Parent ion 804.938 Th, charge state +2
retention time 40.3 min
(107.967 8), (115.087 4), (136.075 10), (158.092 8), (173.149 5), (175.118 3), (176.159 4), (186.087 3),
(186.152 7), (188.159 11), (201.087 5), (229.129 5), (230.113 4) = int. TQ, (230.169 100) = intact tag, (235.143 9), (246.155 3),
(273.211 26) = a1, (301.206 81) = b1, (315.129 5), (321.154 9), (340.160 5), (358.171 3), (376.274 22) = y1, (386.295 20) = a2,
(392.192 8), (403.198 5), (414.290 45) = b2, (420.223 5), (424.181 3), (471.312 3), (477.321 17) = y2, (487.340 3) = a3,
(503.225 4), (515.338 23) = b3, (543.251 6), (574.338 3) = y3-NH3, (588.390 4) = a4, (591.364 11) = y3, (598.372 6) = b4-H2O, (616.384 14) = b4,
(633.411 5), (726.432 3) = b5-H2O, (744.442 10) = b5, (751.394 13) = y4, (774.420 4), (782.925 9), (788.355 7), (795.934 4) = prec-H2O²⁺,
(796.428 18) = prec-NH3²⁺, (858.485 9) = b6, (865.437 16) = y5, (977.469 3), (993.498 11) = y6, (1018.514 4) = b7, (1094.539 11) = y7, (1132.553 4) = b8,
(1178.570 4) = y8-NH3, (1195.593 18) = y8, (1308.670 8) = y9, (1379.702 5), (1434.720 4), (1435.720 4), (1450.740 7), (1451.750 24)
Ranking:
  [TMT6plex]-AITTQNC[Carbamidomethyl]NTK[TMT6plex] (99%)
Elemental formula: C61[13C]8H119N17[15N]2O22S | Share of listed intensity explained: 71% | Bond coverage: 9 of 9 | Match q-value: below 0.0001 | From protein: Mothers against decapentaplegic homolog 2 (Smad2, Q62432) | Protein positions: 64-73 | Observed mass: 1607.861 Da

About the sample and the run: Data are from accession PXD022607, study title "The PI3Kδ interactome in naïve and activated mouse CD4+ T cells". The sample was prepared from Mus musculus. Conditions of this sample: material: CD4+ T cell blasts; extract: streptavidin affinity purification; mixed: p110δ-AviTag vs control pull-down, unstimulated vs TCR-stimulated. The digest was prepared with trypsin. The fragmentation method was HCD, and the measurements were made on Q Exactive Plus.